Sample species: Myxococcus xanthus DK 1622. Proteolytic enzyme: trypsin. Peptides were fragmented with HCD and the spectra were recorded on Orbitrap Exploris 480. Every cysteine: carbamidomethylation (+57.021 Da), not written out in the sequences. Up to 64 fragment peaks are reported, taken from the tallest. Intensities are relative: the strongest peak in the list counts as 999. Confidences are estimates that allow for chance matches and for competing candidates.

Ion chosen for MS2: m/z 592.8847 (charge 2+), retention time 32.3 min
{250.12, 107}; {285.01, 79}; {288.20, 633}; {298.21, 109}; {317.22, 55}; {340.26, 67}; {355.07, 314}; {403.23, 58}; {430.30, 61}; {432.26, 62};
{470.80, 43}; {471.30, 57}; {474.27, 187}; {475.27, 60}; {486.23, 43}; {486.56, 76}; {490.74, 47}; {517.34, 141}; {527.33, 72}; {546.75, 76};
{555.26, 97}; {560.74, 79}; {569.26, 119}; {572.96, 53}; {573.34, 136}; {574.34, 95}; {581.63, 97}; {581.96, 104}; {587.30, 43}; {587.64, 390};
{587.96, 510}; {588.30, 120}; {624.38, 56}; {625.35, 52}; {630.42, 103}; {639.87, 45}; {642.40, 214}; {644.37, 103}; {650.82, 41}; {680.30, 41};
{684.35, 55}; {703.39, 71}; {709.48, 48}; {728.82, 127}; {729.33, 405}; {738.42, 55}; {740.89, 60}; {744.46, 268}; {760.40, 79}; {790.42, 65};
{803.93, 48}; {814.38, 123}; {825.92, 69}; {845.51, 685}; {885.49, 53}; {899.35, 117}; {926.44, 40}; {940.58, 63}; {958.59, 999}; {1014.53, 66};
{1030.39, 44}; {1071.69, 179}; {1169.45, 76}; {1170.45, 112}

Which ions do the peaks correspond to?
y3 +VAK	317.22
y4 +L	430.30
y5 +S	517.34
y6 +L	630.42
y7 +N	744.46
y8 +T	845.51
y9 +L	958.59
y10 +L	1071.69
b3 +ILL	340.26
y9-H2O	940.58
y9-H2O++	470.80
y10-H2O++	527.33

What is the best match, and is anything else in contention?
ILLTNLSLVAK
ID confidence: high, 99%
Competing matches: n/a

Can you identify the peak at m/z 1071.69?
The identity of the m/z 1071.69 peak is y10: the last 10 residues (LLTNLSLVAK), charge 1+.

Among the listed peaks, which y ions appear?
y3, y4, y5, y6, y7, y8, y9 and y10.